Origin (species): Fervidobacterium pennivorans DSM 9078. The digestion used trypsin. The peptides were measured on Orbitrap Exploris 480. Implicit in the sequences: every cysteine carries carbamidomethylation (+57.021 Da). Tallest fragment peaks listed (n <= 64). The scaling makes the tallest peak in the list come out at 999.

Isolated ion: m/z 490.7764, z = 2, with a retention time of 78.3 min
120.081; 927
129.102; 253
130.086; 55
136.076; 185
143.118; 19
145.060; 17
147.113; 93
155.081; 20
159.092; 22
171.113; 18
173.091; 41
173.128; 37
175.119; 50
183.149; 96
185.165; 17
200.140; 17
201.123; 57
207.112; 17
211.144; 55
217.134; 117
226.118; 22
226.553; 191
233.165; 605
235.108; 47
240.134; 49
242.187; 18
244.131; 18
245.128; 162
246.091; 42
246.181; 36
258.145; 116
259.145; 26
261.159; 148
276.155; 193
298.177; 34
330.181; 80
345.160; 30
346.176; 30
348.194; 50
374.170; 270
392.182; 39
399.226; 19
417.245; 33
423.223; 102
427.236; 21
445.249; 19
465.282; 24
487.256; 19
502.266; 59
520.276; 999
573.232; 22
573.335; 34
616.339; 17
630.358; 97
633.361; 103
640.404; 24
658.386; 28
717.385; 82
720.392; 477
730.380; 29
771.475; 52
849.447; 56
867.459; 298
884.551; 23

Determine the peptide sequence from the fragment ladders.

The precursor at m/z 490.7764 with charge 2+ has a neutral mass of 979.538 Da.

Reading the y ions from the C-terminus, with water plus a proton (19.018) as the start:
y1 147.113: +128.095 = K
y2 276.155: +129.042 = E
y3 423.223: +147.068 = F
y4 520.276: +97.053 = P
y5 633.361: +113.085 = L/I
y6 720.392: +87.031 = S
y7 867.459: +147.067 = F
Between the last y ion and the whole peptide (MH+): 113.09 = L/I

b series read N-terminus first; origin at a proton (1.007):
b2 261.159: +260.152 = maybe F + L/I; order not shown
b3 348.194: +87.035 = S

Spectrum assigned to IFSLPFEK (calc. 979.538 Da). The masses do not tell L from I, so that choice is not read from the ladders.

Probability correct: 99%
Fragment assignments: [(120.081, "Imm-F"), (129.102, "y1-H2O"), (130.086, "y1-NH3"), (147.113, "y1"), (173.128, "int SL-CO"), (183.149, "int LP-CO"), (201.123, "int SL"), (207.112, "int FS-CO"), (211.144, "int LP"), (217.134, "int PF-CO"), (233.165, "a2"), (235.108, "int FS"), (245.128, "int PF"), (258.145, "y2-H2O"), (261.159, "b2"), (276.155, "y2"), (298.177, "int SLP"), (330.181, "b3-H2O"), (348.194, "b3"), (374.170, "int PFE"), (423.223, "y3"), (487.256, "int LPFE"), (502.266, "y4-H2O"), (520.276, "y4"), (616.339, "y5-NH3"), (633.361, "y5"), (720.392, "y6"), (849.447, "y7-H2O"), (867.459, "y7")]